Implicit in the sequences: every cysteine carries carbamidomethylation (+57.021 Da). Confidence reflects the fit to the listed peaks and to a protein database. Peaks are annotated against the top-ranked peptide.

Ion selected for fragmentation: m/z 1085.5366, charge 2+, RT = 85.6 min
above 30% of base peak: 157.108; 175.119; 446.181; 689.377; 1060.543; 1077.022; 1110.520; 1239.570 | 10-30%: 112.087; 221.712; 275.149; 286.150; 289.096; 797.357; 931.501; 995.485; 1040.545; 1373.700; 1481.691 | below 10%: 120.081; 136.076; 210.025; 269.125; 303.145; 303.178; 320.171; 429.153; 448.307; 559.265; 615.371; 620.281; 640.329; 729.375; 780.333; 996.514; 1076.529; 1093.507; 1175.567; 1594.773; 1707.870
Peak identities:
imm. R-17: 112.087
imm. Y: 136.076
y1-18: 157.108
y1: 175.119
y2-17: 286.150
int. CQ: 289.096
b2-17: 303.145
y2: 303.178
b2: 320.171
y3-17: 446.181
y4-17: 559.265
b11^2: 620.281
y5: 689.377
b7-17: 780.333
b7: 797.357
y7: 931.501
b9: 995.485
y8: 1060.543
prec-18^2: 1076.529
prec-17^2: 1077.022
b10-17: 1093.507
b10: 1110.520
y9: 1175.567
b11: 1239.570
y11: 1373.700
b13: 1481.691
b14: 1594.773
b15: 1707.870
Putative IDs:
  RYYGGAEVVDEIELLCQR (high, 99%)
Modified residues: only the fixed ones; Theoretical neutral mass: 2169.0525 Da; Intensity explained: 85%; From protein: Serine hydroxymethyltransferase, mitochondrial (SHMT2, P34897); Observed mass: 2169.059 Da; Order not shown by the fragments: R1-Y2, Y3-E7, I12-E13

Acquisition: This one is from Homo sapiens. Peptides were generated by digestion with trypsin. Tandem mass spectra were obtained by HCD.